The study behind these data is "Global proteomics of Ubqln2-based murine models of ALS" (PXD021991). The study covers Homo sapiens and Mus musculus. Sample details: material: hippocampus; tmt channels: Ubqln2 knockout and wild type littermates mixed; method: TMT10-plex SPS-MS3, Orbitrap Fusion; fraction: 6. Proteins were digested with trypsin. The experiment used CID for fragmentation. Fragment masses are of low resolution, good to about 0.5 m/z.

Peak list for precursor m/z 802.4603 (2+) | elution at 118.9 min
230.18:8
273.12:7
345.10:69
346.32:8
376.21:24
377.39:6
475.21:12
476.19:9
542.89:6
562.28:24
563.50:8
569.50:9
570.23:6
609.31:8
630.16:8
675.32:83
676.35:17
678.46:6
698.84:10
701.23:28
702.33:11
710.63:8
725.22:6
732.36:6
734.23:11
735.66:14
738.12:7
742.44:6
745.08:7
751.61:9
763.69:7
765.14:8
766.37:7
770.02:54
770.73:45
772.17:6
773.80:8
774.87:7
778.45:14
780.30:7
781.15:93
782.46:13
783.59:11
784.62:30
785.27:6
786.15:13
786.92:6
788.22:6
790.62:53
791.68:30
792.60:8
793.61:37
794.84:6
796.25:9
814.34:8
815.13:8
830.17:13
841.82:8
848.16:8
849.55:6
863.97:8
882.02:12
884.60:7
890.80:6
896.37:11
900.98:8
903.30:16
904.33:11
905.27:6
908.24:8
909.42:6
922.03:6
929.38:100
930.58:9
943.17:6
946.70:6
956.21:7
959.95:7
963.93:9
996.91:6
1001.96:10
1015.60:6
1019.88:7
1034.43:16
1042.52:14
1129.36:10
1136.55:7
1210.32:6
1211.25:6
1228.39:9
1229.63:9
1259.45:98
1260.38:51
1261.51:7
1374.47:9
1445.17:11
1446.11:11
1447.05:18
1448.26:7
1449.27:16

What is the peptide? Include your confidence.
{"(tmt)-DPQMIDISVK(tmt)": "high"}

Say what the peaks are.
376.21: y1+, 475.21: y2+, 562.28: y3+, 675.32: y4+, 790.62: y5+, 903.30: y6+, 1034.43: y7+, 1259.45: y9+, 345.10: b1+, 570.23: b3+, 701.23: b4+, 814.34: b5+, 929.38: b6+, 1042.52: b7+, 1129.36: b8+, 1228.39: b9+, 796.25: b5-H2O+, 793.61: p-H2O++, 377.39: y1+ isotope, 676.35: y4+ isotope, 702.33: b4+ isotope, 791.68: y5+ isotope, 904.33: y6+ isotope, 1260.38: y9+ isotope